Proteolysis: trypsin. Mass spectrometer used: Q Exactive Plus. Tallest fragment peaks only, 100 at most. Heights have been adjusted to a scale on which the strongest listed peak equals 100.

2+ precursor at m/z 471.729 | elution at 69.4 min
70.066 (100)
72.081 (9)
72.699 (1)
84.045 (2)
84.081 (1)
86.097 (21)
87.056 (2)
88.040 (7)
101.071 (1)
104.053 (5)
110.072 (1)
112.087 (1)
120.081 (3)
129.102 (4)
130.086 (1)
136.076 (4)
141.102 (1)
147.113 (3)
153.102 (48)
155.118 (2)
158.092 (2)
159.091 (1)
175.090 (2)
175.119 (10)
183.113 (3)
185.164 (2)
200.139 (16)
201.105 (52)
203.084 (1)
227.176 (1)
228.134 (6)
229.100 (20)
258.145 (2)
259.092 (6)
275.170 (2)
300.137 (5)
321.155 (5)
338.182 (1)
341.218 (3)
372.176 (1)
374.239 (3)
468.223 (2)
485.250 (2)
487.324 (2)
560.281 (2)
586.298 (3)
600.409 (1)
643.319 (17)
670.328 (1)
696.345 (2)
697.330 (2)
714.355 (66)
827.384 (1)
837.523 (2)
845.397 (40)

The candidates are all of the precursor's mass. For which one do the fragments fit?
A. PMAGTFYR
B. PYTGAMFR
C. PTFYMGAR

PMAGTFYR, listed as A. The b and y ion matches total 9 for A, 2 for B and 2 for C.

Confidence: 99%
Peak annotations: 70.066 imm P | 714.355 y6 | 201.105 a2 | 845.397 y7 | 229.100 b2 | 643.319 y5 | 175.119 y1 | 300.137 b3 | 104.053 imm M | 321.155 y2-17 | 136.076 imm Y | 586.298 y4 | 120.081 imm F | 696.345 y6-18 | 468.223 y3-17 | 485.250 y3 | 697.330 y6-17 | 158.092 y1-17 | 175.090 int. MA-28 | 203.084 int. MA | 827.384 y7-18 | 338.182 y2 | 112.087 imm R-17